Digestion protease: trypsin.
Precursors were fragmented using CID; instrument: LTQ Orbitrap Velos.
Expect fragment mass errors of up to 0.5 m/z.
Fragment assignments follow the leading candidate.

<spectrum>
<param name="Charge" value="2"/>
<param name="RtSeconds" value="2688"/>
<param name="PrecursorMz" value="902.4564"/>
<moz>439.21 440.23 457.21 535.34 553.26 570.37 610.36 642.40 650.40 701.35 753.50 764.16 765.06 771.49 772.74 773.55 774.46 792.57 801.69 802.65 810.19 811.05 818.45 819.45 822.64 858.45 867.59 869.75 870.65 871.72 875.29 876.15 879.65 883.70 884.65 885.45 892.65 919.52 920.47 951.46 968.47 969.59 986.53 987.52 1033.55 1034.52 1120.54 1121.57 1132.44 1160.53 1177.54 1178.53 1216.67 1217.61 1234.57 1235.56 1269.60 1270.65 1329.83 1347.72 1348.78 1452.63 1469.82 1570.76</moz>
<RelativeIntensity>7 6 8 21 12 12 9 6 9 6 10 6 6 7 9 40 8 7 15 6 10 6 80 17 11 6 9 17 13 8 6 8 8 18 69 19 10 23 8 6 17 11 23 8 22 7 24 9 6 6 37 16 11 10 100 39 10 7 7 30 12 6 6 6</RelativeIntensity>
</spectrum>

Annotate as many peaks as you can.
b(5)-H2O at 439.21 | b(5) at 457.21 | y(5) at 535.34 | b(6)-NH3 at 553.26 | b(6) at 570.37 | b(7)-NH3 at 610.36 | y(6) at 650.40 | b(9)-H2O at 753.50 | b(9) at 771.49 | y(8) at 818.45 | y(8)+i at 819.45 | y(9) at 919.52 | y(9)+i at 920.47 | b(11)-H2O at 968.47 | b(11)-H2O+i at 969.59 | b(11) at 986.53 | b(11)+i at 987.52 | y(10) at 1033.55 | y(10)+i at 1034.52 | y(11) at 1120.54 | y(11)+i at 1121.57 | y(12)-NH3 at 1160.53 | y(12) at 1177.54 | y(12)+i at 1178.53 | y(13)-H2O at 1216.67 | y(13) at 1234.57 | y(13)+i at 1235.56 | b(14) at 1269.60 | b(14)+i at 1270.65 | y(14)-H2O at 1329.83 | y(14) at 1347.72 | y(14)+i at 1348.78 | b(16)-NH3 at 1452.63 | b(16) at 1469.82 | b(17) at 1570.76

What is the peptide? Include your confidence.
ALSNALGGSNTPADSLTSK
Match confidence: near certain
Not ruled out: none